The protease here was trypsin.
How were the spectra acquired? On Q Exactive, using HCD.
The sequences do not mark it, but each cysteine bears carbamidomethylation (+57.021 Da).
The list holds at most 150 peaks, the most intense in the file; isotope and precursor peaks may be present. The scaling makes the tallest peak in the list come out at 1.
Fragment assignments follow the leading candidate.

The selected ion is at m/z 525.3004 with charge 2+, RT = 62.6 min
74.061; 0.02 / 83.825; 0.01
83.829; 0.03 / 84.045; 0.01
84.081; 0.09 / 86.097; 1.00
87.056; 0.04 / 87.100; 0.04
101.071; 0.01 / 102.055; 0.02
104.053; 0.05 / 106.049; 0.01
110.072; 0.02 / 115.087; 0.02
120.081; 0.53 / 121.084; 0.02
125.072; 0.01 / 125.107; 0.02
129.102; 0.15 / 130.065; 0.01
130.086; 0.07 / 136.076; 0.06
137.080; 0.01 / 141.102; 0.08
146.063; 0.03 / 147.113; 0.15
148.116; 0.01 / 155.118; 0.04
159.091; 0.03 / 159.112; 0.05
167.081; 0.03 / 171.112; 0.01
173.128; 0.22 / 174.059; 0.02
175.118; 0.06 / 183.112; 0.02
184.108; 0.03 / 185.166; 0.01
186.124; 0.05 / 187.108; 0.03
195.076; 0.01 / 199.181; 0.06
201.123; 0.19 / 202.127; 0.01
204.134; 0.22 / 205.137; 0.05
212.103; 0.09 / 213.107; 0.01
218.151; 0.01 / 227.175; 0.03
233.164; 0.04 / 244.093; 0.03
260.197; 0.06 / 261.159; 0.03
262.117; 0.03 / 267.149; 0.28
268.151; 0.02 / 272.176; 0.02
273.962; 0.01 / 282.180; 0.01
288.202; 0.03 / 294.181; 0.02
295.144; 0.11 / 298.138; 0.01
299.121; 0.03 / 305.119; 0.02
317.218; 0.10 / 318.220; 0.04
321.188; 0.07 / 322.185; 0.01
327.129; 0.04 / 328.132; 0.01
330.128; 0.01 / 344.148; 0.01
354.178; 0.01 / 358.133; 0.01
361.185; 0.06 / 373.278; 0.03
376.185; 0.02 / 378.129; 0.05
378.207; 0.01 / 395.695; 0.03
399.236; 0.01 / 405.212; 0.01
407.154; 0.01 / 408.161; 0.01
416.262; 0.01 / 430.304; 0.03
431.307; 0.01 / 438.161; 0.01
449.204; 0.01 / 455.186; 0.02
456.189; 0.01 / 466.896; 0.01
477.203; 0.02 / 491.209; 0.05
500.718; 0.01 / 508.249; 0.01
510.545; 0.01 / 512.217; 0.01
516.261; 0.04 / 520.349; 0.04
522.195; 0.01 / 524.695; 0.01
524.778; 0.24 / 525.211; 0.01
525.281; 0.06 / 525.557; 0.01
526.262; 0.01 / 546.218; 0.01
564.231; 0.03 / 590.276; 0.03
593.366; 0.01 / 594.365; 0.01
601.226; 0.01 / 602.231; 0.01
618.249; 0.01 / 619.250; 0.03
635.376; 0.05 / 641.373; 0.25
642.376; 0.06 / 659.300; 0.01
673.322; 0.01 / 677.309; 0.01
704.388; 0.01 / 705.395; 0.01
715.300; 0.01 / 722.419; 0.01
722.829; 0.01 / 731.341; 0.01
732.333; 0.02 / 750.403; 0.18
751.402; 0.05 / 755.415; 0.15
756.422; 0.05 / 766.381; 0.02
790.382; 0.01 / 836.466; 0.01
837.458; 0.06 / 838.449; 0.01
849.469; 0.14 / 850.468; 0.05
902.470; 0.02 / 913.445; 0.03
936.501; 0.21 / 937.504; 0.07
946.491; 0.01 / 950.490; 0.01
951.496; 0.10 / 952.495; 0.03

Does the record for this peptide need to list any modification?
Modified: yes (deamidation on N4).

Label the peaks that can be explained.
147.11 -> y1 +K, 260.20 -> y2 +I, 373.28 -> y3 +I, 520.35 -> y4 +F, 635.38 -> y5 +D, 750.40 -> y6 +N(deam), 849.47 -> y7 +V, 936.50 -> y8 +S, 201.12 -> b2 +LS, 677.31 -> b6, 129.10 -> y1-H2O, 130.09 -> y1-NH3, 183.11 -> b2-H2O, 282.18 -> b3-H2O, 659.30 -> b6-H2O, 173.13 -> a2, 159.11 -> int. SV-CO, 187.11 -> int. SV, 199.18 -> int. II-CO, 227.18 -> int. II, 233.16 -> int. FI-CO, 261.16 -> int. FI, 330.13 -> int. VN(deam)D, 376.19 -> int. DFI, 378.13 -> int. N(deam)DF, 84.08 -> Imm-K-NH3, 86.10 -> Imm-L/I, 120.08 -> Imm-F, 87.10 -> Imm-L/I 13C, 121.08 -> Imm-F 13C, 148.12 -> y1 13C, 202.13 -> b2 13C, 751.40 -> y6 13C, 850.47 -> y7 13C, 937.50 -> y8 13C

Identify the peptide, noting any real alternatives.
LSVN(deam)DFIIK
ID confidence: 99%

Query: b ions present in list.
b2 and b6.

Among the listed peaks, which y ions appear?
y1, y2, y3, y4, y5, y6, y7 and y8.

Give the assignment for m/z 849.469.
Ion: y7. m/z: 849.469. Corresponds to the last 7 residues (VNDFIIK), charge 1+.